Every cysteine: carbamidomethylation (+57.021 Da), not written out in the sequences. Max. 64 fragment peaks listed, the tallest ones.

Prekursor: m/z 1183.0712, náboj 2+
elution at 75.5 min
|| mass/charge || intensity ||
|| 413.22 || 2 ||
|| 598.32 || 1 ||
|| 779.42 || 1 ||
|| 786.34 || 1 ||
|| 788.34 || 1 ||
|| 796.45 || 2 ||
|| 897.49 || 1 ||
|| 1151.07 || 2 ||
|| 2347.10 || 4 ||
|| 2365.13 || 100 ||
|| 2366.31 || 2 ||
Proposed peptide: GQGILEVVTYYNELPEM[+15.9949]HEK 90%
Modifications: oxidation on M17 | Chemical formula: C105H161N25O35S | Intensity explained: 94% | Residues the ladder does not order: G1-E6, Y10-L14, P15-M17, H18-K20
Annotated peaks: 413.22: y3, 598.32: b6, 779.42: b8-NH3, 786.34: y6, 796.45: b8, 897.49: b9, 1151.07: prec-CH4SO(2+), 2365.13: prec

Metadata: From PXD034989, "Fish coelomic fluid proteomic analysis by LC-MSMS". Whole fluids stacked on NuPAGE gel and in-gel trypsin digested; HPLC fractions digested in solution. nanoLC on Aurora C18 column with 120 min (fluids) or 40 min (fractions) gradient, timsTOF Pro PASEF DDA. The proteins had been digested by trypsin. Analysis was carried out on timsTOF Pro.